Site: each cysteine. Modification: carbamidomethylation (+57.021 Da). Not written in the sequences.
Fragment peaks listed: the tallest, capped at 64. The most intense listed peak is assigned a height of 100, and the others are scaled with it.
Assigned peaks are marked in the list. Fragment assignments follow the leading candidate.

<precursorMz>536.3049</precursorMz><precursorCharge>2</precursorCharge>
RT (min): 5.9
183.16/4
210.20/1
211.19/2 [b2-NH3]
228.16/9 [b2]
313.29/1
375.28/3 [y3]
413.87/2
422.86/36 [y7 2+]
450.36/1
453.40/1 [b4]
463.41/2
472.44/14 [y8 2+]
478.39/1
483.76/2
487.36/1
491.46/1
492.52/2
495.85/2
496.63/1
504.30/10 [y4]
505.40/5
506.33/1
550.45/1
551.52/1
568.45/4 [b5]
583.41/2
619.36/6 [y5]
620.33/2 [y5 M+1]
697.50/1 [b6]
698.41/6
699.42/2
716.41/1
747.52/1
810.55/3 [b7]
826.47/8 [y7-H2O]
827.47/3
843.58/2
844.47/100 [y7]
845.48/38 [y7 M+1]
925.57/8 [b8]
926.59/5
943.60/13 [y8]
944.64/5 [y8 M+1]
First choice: KVPKDQ[Deamidated]IDK
ID confidence: secure
Modified residues: deamidation on Q6 | Precursor error: -1.8 ppm | Backbone bonds with an ion: 7 of 8 | Order not shown by the fragments: P3-K4

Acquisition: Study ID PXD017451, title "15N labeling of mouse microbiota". Experimental condition: organism: Mus musculus gut microbiota; material: stool; treatment: 15N-labelled diet; mixture: labelled sample plus unlabelled day 0 reference. The proteins were cleaved with trypsin. Spectra were acquired by CID fragmentation; the instrument was LTQ Orbitrap Elite. The fragment scans are low resolution (about ±0.5 m/z).